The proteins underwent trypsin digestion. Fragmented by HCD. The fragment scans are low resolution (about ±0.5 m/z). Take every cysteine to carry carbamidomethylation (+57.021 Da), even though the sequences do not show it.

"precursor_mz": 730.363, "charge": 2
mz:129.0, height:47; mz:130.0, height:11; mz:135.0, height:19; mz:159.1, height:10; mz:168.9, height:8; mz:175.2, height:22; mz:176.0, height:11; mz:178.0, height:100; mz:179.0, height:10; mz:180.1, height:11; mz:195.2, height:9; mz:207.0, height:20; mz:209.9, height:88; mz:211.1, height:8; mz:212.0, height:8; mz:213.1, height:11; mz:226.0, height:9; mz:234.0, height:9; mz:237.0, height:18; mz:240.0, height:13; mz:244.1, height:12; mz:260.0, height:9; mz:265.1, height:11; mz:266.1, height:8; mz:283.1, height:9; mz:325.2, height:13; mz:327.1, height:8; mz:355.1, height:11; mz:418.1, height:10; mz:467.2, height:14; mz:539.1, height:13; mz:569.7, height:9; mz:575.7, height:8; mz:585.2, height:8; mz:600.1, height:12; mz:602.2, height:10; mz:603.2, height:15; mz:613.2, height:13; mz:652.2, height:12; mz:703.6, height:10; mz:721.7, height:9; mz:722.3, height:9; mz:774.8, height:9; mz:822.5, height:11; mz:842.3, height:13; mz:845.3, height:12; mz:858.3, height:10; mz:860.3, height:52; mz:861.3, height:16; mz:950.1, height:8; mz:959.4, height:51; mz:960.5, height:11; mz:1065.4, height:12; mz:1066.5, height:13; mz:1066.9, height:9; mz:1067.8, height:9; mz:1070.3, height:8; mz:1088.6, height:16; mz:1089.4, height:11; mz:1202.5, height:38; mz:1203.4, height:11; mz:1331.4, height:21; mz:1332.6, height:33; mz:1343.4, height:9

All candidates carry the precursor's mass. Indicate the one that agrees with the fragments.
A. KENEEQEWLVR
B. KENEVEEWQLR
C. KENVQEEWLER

B; KENEVEEWQLR.

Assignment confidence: near certain, 99%
Ions assigned: 159.1 W immonium | 175.2 y1 | 240.0 b2-H2O | 355.1 b3-NH3 | 585.2 y4-NH3 | 600.1 b5 | 602.2 y4 | 842.3 y6-H2O | 858.3 b7 | 860.3 y6 | 861.3 y6 13C | 959.4 y7 | 960.5 y7 13C | 1088.6 y8 | 1089.4 y8 13C | 1202.5 y9 | 1203.4 y9 13C | 1331.4 y10